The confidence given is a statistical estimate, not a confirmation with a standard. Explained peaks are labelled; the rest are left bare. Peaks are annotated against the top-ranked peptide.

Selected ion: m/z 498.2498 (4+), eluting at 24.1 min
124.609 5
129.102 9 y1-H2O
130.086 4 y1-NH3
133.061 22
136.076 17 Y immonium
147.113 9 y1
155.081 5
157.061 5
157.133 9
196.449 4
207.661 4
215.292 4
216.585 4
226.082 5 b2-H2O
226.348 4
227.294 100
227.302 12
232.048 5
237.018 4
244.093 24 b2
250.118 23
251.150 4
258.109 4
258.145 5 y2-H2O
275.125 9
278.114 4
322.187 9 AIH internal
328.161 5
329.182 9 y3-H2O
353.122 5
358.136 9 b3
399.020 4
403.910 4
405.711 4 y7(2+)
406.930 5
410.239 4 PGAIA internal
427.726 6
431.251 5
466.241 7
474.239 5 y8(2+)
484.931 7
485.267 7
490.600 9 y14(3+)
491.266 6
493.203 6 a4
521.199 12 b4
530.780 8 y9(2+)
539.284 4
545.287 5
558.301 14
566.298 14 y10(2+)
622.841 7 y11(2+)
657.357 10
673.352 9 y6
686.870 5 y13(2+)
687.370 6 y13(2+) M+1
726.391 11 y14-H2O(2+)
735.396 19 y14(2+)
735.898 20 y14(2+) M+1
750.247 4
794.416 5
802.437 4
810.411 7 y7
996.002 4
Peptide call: DQNYPGAIAIHHP(+15.99)NVAEK
Confidence in the match: 55%
Other possibilities: DQNYPGAIAIHH(+15.99)PNVAEK - 15%

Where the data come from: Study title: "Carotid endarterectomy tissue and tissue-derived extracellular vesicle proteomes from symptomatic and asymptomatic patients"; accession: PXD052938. The sample derives from Homo sapiens. Cleaved with trypsin. The spectra come from Orbitrap Exploris 480, and fragmentation was by HCD.